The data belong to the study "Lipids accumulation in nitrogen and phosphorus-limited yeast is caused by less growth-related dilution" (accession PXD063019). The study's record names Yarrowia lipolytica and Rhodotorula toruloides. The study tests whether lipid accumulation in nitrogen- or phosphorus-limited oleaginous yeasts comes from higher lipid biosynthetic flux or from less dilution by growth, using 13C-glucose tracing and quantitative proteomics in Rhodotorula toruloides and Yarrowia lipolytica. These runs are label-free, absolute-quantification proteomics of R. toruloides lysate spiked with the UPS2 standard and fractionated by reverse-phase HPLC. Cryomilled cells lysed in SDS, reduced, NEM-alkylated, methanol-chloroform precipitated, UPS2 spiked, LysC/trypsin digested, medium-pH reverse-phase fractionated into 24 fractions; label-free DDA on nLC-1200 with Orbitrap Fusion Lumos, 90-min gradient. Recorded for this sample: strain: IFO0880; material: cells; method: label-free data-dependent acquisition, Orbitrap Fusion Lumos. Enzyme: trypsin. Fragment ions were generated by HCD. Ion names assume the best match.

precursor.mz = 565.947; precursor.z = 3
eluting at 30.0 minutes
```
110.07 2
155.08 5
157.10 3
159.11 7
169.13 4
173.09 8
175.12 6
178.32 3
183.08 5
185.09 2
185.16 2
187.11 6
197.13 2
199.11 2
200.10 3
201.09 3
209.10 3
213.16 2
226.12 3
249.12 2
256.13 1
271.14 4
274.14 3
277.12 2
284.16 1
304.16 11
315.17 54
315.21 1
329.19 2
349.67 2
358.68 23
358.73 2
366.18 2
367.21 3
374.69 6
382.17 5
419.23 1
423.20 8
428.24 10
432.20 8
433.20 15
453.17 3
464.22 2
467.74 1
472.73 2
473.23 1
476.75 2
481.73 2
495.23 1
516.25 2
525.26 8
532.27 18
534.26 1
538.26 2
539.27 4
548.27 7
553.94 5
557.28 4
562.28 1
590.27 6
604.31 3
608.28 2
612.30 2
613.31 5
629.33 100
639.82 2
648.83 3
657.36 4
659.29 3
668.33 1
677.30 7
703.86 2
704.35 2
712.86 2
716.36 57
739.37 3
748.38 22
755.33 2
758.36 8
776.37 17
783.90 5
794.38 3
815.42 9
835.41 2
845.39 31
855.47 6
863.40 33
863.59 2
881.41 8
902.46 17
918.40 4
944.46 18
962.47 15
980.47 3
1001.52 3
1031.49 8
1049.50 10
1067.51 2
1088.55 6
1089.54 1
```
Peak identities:
175.12,y1
304.16,y2
433.20,y3
532.27,y4
629.33,y5
315.17,y5++
716.36,y6
358.68,y6++
815.42,y7
902.46,y8
1001.52,y9
1088.55,y10
613.31,y11++
648.83,y12++
712.86,y13++
748.38,y14++
783.90,y15++
201.09,b2
608.28,b6
794.38,b8
881.41,b9
980.47,b10
1067.51,b11
534.26,b11++
612.30,y5-NH3
349.67,y6-H2O++
604.31,y11-H2O++
639.82,y12-H2O++
703.86,y13-H2O++
704.35,y13-NH3++
739.37,y14-H2O++
183.08,b2-H2O
382.17,b4-H2O
590.27,b6-H2O
677.30,b7-H2O
776.37,b8-H2O
863.40,b9-H2O
432.20,b9-H2O++
962.47,b10-H2O
481.73,b10-H2O++
1049.50,b11-H2O
525.26,b11-H2O++
173.09,a2
157.10,internal SP-CO
159.11,internal SV-CO
169.13,internal PV-CO
185.09,internal SP
187.11,internal SV
197.13,internal PV
200.10,internal AQ
209.10,internal AH
256.13,internal SVS-H2O
271.14,internal AAQ
274.14,internal SVS
284.16,internal VSP
110.07,imm H
Hits: {"EAAQAHSVSVSPVEER": "very strong, 99%"}
Chemical formula: C70H114N22O27
Calculated mass: 1694.8224 Da
Explained intensity: 76%
Cleavages seen: 15 of 15
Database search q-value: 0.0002
Neutral mass: 1694.819 Da
Order not shown by the fragments: none